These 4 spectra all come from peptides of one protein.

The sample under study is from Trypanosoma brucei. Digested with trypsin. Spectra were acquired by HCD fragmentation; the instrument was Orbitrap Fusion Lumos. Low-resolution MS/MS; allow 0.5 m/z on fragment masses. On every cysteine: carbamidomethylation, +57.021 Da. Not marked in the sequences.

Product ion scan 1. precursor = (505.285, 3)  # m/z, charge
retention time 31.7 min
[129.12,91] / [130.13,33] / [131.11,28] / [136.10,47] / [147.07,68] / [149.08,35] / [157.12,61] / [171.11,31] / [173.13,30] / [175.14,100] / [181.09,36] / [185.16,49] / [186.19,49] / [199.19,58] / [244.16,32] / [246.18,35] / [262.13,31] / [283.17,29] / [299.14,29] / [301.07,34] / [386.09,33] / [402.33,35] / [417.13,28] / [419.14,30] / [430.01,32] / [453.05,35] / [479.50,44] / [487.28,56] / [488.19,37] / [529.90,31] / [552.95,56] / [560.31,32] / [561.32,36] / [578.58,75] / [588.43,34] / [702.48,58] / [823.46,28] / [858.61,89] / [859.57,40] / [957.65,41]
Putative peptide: SSPSPTVGVNSVVKR
Confidence: 99%
Fragment annotation:
y3	402.33
y5	588.43
y6	702.48
y8	858.61
y8^2+	430.01
y9	957.65
y9^2+	479.50
y10^2+	529.90
y11^2+	578.58
y11^3+	386.09
a2	147.07
a3	244.16
y1-H2O or b2-H2O	157.12
y1 or b2	175.14
y8 isotope	859.57

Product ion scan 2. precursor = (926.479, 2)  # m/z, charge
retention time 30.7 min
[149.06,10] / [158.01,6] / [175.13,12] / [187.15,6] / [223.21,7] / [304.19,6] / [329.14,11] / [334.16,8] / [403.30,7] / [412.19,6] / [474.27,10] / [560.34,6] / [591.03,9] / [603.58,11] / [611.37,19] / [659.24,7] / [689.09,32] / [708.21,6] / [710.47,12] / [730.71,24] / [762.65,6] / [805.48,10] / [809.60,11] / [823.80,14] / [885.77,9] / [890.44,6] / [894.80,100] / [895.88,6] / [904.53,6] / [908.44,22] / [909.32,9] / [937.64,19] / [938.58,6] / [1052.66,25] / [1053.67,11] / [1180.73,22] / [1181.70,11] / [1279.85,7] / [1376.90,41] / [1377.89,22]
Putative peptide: AAGEM[Oxidation]PVKDQVVHAVER
Confidence: 99%
Fragment annotation:
y1	175.13
y2	304.19
y3	403.30
y4	474.27
y5	611.37
y6	710.47
y7	809.60
y8	937.64
y9	1052.66
y10	1180.73
y10^2+	591.03
y11	1279.85
y12	1376.90
y12^2+	689.09
y13^2+	762.65
b4	329.14
y1-NH3	158.01
y8 isotope	938.58
y9 isotope	1053.67
y10 isotope	1181.70
y12 isotope	1377.89

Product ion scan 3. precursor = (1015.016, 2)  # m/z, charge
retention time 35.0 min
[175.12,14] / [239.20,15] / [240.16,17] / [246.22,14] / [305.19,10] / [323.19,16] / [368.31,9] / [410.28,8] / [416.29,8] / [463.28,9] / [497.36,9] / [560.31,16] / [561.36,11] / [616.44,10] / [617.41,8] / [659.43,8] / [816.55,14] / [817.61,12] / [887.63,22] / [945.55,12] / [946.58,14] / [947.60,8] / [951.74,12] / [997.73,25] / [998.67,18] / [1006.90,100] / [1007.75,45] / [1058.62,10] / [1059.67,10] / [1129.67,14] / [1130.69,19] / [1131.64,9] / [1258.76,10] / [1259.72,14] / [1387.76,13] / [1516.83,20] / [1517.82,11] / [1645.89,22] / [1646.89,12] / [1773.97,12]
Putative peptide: QKKEEQEALEAEAELQR
Confidence: 99%
Fragment annotation:
y1	175.12
y3	416.29
y5	616.44
y7	816.55
y8	945.55
y9	1058.62
y10	1129.67
y11	1258.76
b2-H2O	239.20
b2-NH3	240.16
b3-NH3	368.31
b4-NH3	497.36
precursor-NH3^2+	1006.90

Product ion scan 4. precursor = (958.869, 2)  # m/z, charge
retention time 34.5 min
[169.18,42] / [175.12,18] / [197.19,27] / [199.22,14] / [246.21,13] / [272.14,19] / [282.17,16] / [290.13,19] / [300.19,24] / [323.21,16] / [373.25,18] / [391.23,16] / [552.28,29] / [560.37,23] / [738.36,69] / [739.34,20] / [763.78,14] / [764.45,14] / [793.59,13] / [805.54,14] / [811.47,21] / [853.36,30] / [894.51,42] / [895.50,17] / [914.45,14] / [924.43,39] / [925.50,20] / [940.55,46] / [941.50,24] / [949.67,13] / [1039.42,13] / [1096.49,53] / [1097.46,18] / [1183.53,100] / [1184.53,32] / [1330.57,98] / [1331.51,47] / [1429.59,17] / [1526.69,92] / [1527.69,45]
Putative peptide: ECTPVFSGDADGEGCCR
Confidence: 99%
Fragment annotation:
y1	175.12
y4	552.28
y6	738.36
y7	853.36
y8	924.43
y9	1039.42
y10	1096.49
y11	1183.53
y12	1330.57
y13	1429.59
y14	1526.69
y14^2+	763.78
y16^2+	894.51
b2	290.13
b3	391.23
y15-H2O^2+	805.54
b2-H2O	272.14
b3-H2O	373.25
a7	793.59
y6 isotope	739.34
y8 isotope	925.50
y10 isotope	1097.46
y11 isotope	1184.53
y12 isotope	1331.51
y14 isotope	1527.69

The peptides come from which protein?
Uncharacterized protein (Tb10.26.0630, Q389K6).

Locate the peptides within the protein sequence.
SSPSPTVGVNSVVKR (197-211), QKKEEQEALEAEAELQR (913-929), AAGEMPVKDQVVHAVER (943-959), ECTPVFSGDADGEGCCR (960-976).

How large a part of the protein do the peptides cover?
A total of 66 of 1386 residues (5%).